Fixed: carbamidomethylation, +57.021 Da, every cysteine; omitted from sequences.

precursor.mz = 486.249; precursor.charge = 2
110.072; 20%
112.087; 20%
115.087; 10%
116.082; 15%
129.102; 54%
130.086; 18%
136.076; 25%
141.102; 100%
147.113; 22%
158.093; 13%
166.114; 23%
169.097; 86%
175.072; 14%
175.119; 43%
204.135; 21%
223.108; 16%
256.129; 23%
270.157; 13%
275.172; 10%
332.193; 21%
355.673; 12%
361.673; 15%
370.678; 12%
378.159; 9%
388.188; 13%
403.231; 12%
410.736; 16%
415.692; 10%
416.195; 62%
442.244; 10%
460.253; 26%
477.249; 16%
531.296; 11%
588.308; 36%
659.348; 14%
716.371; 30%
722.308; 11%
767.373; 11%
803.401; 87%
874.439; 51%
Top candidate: PASGAGAGAGAGK
Est. probability: 0.99
Modified residues: none
Matched intensity: 61%
Backbone bonds with an ion: 11 of 12
Protein: U3 small nucleolar RNA-interacting protein 2 (RRP9, O43818)
Location: 13-25
Species: Homo sapiens
Precursor neutral mass: 970.483 Da
Peak assignments:
129.102,y(1)-H2O
130.086,y(1)-NH3
141.102,a(2)
147.113,y(1)
169.097,b(2)
204.135,y(2)
256.129,b(3)
275.172,y(3)
332.193,y(4)
403.231,y(5)
460.253,y(6)
477.249,precursor-H2O++
588.308,y(8)
659.348,y(9)
716.371,y(10)
803.401,y(11)
874.439,y(12)

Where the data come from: The sample material stems from Homo sapiens. Experimental condition: material: cell line; strain: OVISE. Digestion of the proteins employed trypsin. Dissociation method: HCD.